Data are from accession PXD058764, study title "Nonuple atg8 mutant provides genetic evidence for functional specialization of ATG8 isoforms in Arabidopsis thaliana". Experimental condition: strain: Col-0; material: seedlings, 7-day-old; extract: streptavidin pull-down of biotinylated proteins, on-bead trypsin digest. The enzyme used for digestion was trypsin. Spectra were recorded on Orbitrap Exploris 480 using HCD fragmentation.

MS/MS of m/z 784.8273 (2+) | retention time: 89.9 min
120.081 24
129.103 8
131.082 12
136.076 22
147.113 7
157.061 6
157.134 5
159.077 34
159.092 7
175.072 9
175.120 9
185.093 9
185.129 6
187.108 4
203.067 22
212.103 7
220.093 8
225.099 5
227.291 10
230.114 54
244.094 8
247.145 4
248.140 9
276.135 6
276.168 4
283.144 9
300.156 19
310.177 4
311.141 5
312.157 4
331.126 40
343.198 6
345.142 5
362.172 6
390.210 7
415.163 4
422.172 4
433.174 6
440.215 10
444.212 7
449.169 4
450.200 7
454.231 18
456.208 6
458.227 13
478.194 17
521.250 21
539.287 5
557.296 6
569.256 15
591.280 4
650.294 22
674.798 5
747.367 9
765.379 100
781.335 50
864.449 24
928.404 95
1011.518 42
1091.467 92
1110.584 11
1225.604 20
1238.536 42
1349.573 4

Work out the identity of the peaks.
y_7 at 928.404, y_8 at 1091.467, y_6 at 781.335, y_9 at 1238.536, b_3 at 331.126, immonium F at 120.081, immonium Y at 136.076, y_5 at 650.294, b_2 at 203.067, y_4 at 521.250, b_4 at 478.194, int. FY-CO at 283.144, a_2 at 175.072, y_1 at 175.120, int. QF-CO at 248.140, int. DQ at 244.094, y_3 at 390.210, a_4 at 450.200, int. QF at 276.135, y_10-H2O²⁺ at 674.798, int. FY at 311.141, y_10-NH3 at 1349.573, y_2 at 276.168

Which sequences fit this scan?
- SDQFYFMEMNTR | confident

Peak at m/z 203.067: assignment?
m/z 203.067, ion b_2, the first 2 residues (SD), charge 1+.

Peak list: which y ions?
y1, y2, y3, y4, y5, y6, y7, y8 and y9.

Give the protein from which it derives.
Methylcrotonoyl-CoA carboxylase subunit alpha, mitochondrial (MCCA, Q42523), residues 318 to 329; number of other genes with the same peptide: 2.

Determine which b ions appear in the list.
b2, b3 and b4.